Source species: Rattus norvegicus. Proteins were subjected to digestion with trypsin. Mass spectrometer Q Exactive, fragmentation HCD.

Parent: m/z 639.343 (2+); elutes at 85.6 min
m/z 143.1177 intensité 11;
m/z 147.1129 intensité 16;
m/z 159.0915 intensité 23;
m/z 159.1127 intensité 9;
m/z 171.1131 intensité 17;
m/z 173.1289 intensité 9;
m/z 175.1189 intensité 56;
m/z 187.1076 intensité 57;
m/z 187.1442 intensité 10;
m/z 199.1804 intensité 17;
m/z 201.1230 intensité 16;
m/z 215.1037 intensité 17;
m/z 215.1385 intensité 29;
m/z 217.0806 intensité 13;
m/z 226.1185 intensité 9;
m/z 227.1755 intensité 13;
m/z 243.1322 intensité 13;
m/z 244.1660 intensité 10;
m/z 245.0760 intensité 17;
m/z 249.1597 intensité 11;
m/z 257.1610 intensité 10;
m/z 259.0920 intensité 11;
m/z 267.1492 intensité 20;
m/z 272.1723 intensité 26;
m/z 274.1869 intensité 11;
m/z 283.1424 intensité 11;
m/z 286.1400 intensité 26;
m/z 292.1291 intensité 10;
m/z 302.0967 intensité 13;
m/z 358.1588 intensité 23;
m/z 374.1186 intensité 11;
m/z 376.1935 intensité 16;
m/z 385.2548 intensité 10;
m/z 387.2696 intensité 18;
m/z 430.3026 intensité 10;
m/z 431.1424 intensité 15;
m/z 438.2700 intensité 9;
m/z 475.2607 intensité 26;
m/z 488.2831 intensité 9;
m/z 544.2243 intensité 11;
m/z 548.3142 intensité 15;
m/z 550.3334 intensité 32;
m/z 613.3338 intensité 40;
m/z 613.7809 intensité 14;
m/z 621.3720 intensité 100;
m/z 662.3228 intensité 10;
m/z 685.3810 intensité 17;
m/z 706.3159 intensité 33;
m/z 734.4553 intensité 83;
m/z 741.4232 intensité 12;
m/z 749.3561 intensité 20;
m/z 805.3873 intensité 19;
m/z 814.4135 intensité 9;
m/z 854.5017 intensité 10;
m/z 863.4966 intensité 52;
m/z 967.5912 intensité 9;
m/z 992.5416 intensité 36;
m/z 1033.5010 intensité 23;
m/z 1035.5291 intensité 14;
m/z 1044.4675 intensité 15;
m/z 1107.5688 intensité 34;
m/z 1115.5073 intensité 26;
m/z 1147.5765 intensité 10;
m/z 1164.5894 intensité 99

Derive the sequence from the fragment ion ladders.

The 2+ precursor ion, m/z 639.343, has neutral mass 1276.671 Da.

Start at 19.018 (water plus a proton) and follow the y series from the C-terminus:
y1 175.1189: +156.1011 = R
y2 274.1869: +99.0680 = V
y3 387.2696: +113.0827 = L/I
y4 550.3334: +163.0638 = Y
y5 621.3720: +71.0386 = A
y6 734.4553: +113.0833 = L/I
y7 863.4966: +129.0413 = E
y8 992.5416: +129.0450 = E
y9 1107.5688: +115.0272 = D
y10 1164.5894: +57.0206 = G
Final y -> MH+: 113.09 = L/I

b series, N-terminal end first, starting from the mass of a proton (1.007):
b2 171.1131: +170.1058 = perhaps A + V, or G + L/I (order unknown)
b3 286.1400: +115.0269 = D
b5 544.2243: +258.0843 = maybe E + E

Sequence matched: IGDEEIAYLVR (theoretical mass 1276.666 Da). The mass differences alone cannot distinguish L from I.

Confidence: firm, 99%
Peak annotations: [(621.3720, "y5"), (1164.5894, "y10"), (734.4553, "y6"), (175.1189, "y1"), (863.4966, "y7"), (992.5416, "y8"), (1107.5688, "y9"), (550.3334, "y4"), (215.1385, "int(EI-CO)"), (286.1400, "b3"), (387.2696, "y3"), (171.1131, "b2"), (245.0760, "int(DE)"), (431.1424, "int(GDEE)"), (217.0806, "int(DE-CO)"), (302.0967, "int(GDE)"), (243.1322, "int(EI)"), (374.1186, "int(DEE)"), (143.1177, "a2"), (544.2243, "b5"), (274.1869, "y2"), (259.0920, "int(EE)"), (257.1610, "y2-NH3")]